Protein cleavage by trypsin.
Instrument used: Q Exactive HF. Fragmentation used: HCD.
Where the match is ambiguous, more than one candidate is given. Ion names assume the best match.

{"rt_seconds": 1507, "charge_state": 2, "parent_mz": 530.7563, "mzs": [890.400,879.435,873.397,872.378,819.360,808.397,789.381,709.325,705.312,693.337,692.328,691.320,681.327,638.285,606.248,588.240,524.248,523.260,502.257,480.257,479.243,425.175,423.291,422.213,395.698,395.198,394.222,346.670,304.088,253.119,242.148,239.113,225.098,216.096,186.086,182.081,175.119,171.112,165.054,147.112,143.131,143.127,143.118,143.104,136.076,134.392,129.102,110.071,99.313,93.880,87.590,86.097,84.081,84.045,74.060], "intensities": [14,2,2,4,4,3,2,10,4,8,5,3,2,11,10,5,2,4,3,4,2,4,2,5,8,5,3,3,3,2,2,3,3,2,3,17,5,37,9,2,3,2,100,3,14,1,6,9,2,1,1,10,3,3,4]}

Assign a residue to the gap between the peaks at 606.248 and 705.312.
The difference is 99.064, which corresponds to valine (V), residue mass 99.068.

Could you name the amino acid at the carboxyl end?
The residue is tyrosine (Y).

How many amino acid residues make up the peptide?
It contains 10 residues.

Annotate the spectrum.
immonium T 74.06 | immonium H 110.07 | immonium Y 136.08 | a2 143.12 | b2 171.11 | y1 182.08 | internal AN 186.09 | internal HT 239.11 | b3 242.15 | y2 253.12 | b8-H2O^2 395.70 | internal ANVH 422.21 | internal HTDA 425.18 | y5-H2O 588.24 | y5 606.25 | y6 705.31 | b8 808.40 | y7 819.36 | y8-H2O 872.38 | b9 879.44 | y8 890.40

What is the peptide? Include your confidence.
AVANVHTDAY, confident, 99%

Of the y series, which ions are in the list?
y1, y2, y5, y6, y7 and y8.

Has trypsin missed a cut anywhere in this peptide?
No site was missed.

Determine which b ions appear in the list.
b2, b3, b8 and b9.

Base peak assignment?
The ion a2 accounts for m/z 143.118: the first 2 residues (AV), charge 1+, minus CO.